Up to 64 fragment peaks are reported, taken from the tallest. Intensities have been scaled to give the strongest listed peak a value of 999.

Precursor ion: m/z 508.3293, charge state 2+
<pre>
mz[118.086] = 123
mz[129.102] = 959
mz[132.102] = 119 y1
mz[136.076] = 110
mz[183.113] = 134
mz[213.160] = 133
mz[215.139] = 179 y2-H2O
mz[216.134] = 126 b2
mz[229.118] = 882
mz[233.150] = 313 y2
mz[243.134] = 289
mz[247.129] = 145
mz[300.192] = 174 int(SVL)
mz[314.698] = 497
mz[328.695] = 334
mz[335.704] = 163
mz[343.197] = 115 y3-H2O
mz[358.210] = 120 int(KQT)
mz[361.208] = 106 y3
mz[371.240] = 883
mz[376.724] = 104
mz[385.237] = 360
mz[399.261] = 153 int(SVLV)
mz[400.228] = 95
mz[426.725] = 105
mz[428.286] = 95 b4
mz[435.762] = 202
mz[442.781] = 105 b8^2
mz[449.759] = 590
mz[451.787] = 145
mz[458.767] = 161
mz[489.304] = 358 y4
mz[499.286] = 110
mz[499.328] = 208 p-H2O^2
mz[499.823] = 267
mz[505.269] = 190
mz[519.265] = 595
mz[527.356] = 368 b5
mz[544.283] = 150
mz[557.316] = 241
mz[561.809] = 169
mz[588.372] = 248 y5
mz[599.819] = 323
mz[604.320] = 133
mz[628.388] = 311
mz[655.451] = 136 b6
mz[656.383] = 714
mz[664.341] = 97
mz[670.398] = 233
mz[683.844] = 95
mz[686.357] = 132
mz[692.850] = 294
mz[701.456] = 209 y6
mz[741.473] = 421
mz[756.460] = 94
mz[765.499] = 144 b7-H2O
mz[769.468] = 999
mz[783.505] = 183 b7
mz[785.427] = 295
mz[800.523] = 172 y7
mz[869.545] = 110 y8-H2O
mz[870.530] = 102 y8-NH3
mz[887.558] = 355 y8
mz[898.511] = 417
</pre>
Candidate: KSVLVKQTI
Estimated probability: 0.99
Modifications: none | Backbone bonds with an ion: 8 of 8 | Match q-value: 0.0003 | Species: Homo sapiens | Order not shown by the fragments: none
Another precursor seems to contribute: KRSGQVLEV, 2+, precursor 508.30. Ions: y1 118.086 | y2 247.129 | b5 557.316 | b6 656.383 | b7 769.468 | b8 898.511

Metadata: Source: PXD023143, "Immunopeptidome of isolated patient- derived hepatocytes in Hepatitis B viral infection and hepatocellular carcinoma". Source organism: Homo sapiens. Recorded for this sample: extract: HLA-I bound peptides (immunoprecipitation). The peptides were not produced by a protease digestion step. Measured on Orbitrap Fusion Lumos (HCD).